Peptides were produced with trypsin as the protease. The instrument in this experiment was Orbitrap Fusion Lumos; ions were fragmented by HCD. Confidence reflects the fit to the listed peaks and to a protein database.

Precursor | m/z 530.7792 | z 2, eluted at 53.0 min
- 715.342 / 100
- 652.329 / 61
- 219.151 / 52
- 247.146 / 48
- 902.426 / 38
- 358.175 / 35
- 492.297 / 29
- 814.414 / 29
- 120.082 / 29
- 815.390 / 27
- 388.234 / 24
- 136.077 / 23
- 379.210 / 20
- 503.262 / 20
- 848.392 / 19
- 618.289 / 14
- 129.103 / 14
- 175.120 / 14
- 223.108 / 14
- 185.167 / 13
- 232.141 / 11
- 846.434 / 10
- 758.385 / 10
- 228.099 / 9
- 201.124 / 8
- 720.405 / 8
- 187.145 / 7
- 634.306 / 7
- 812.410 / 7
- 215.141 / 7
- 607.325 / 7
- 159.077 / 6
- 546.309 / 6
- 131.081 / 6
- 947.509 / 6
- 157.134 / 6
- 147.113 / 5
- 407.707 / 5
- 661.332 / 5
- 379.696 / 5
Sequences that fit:
1. FVVPDN[Deamidated]VGGR (99%)
PTMs: deamidation on N6
Error: +8.4 ppm
Matched intensity: 50%
Bond coverage: 7 of 9
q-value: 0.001
Neutral mass: 1059.544 Da
Order not fixed by the main ion series: F1-V2, V7-G8
Identified fragments: {"y1+": 175.12, "y2+": 232.14, "y4+": 388.23, "y5+": 503.26, "y6+": 618.29, "y7+": 715.34, "y7++": 358.18, "y8+": 814.41, "y8++": 407.71, "b2+": 247.15, "a2+": 219.15, "imm(F)": 120.08}